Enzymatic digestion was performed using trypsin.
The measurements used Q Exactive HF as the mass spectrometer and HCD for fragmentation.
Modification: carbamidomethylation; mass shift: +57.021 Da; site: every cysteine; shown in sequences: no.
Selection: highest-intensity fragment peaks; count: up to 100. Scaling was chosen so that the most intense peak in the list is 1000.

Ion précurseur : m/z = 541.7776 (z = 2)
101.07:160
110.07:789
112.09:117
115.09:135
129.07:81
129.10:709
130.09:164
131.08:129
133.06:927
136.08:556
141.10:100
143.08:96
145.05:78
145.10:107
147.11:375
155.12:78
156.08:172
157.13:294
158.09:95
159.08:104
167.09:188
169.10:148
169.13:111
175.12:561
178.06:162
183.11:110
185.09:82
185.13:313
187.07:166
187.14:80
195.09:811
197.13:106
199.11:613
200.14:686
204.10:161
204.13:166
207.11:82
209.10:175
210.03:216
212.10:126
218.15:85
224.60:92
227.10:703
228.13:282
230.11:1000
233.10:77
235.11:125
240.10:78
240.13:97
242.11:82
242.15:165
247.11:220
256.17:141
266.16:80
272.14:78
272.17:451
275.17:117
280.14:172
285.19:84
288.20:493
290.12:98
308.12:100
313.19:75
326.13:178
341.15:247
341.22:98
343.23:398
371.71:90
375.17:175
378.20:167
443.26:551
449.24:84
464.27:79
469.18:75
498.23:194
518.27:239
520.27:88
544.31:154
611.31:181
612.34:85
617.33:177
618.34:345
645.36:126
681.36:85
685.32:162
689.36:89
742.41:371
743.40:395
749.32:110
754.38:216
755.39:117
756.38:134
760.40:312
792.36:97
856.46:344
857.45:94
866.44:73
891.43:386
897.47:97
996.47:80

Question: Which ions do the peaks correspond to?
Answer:
147.11	y1 +K
204.13	y2 +G
275.17	y3 +A
443.26	y5 +PA
544.31	y6 +T
645.36	y7 +T
742.41	y8 +P
371.71	y8(2+)
856.46	y9 +N
227.10	b2 +PE
341.15	b3 +N
129.10	y1-H2O
130.09	y1-NH3
199.11	a2

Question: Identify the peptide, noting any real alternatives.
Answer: PENPTTPAAGK - 0.99

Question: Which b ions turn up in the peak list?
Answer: b2 and b3.

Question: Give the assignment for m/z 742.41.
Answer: The signal at m/z 742.41 is annotated y8: the last 8 residues (PTTPAAGK), charge 1+.